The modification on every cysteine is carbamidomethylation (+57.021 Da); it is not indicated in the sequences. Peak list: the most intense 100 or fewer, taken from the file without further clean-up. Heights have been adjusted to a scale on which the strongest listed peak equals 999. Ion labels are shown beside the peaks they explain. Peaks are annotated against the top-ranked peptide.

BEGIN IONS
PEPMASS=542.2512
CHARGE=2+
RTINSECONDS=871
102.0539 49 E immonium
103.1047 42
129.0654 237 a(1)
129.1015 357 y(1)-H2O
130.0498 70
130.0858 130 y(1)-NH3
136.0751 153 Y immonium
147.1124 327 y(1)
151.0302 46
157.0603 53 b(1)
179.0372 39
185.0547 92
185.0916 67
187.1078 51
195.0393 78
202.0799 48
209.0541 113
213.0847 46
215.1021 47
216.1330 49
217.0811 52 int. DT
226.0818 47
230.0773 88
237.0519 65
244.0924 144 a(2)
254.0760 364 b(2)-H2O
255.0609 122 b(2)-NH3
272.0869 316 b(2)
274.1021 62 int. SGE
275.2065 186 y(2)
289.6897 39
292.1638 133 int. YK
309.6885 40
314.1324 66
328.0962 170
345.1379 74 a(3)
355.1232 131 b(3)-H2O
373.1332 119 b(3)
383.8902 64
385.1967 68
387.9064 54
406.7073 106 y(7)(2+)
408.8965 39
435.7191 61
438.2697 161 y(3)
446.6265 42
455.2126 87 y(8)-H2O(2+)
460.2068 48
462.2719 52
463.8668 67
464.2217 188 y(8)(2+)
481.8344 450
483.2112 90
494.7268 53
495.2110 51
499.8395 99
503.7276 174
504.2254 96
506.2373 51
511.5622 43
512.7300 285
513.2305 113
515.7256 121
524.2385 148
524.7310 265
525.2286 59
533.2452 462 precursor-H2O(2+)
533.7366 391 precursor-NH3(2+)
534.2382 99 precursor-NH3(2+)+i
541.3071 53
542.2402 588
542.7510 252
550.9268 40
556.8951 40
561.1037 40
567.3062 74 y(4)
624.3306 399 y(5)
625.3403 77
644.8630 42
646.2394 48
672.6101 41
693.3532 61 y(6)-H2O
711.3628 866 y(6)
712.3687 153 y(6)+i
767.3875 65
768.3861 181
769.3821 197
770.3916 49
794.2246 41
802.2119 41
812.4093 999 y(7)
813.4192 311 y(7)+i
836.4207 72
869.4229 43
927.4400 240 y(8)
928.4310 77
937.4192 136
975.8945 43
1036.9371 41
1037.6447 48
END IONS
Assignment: (ac)-NDTSGEYKK
Match confidence: 0.99
Calculated mass: 1082.4880 Da | Bonds covered: 8 of 8 | Protein's organism: Homo sapiens | Order taken from the database: none

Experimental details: Taxon: Homo sapiens. Digested with trypsin. Precursor fragmentation: HCD.